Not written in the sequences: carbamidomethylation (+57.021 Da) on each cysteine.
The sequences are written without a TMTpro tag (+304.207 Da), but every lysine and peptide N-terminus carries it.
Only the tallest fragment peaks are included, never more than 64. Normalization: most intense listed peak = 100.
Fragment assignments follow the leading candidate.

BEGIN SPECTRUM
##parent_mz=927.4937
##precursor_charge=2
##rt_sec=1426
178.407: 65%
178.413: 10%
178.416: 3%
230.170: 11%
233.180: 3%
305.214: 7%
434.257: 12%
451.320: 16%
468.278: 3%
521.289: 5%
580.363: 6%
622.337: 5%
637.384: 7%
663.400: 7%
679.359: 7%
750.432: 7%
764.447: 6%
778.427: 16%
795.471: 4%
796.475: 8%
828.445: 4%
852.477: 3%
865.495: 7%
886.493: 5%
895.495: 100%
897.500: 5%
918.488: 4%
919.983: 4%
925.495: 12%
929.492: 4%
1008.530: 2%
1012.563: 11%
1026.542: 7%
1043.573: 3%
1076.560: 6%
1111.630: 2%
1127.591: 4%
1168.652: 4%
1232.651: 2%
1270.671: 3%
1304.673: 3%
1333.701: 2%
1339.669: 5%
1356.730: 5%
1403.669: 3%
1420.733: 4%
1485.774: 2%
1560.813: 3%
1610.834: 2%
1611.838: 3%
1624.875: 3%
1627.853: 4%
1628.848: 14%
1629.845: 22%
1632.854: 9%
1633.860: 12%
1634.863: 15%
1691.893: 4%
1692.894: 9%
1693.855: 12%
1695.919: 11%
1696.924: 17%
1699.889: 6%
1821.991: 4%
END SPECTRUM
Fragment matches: 451.320 is y1, 580.363 is y2, 828.445 is y4, 929.492 is y5, 1076.560 is y6, 1232.651 is y8, 1333.701 is y9, 1420.733 is y10, 434.257 is b1, 521.289 is b2, 622.337 is b3, 679.359 is b4, 778.427 is b5, 925.495 is b6, 1026.542 is b7, 1127.591 is b8, 1403.669 is b10, 663.400 is y3-CH4SO, 764.447 is y4-CH4SO, 865.495 is y5-CH4SO, 1012.563 is y6-CH4SO, 1111.630 is y7-CH4SO, 1168.652 is y8-CH4SO, 1356.730 is y10-CH4SO, 1008.530 is b7-H2O, 1339.669 is b10-CH4SO, 750.432 is a5, 897.500 is a6, 895.495 is prec-CH4SO^2, 918.488 is prec-H2O^2, 305.214 is tag ion
Candidate sequences:
1) ESTGVFTTM(+15.99)EK: secure, 99%
Formula: C68[13C]14H134N14[15N]4O27S
Bond coverage: 10 of 10
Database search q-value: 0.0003
From protein: Glyceraldehyde-3-phosphate dehydrogenase (GAPDH, P04406)
Species: Homo sapiens
Cleavage: one end was not made by the enzyme

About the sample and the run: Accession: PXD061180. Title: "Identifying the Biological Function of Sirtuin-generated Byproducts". Organism of origin: Homo sapiens. Conditions of this sample: strain: HCT116; material: cell lysate; extract: soluble fraction after 48-58 °C heat gradient; multiplexed treatments: water control, O-acetyl-ADP-ribose, ADP-ribose, nicotinamide, NAD, AMP (1 mM each). Digestion of the proteins employed trypsin. The peptide ions were fragmented by HCD; the mass spectrometer was Orbitrap Fusion Lumos.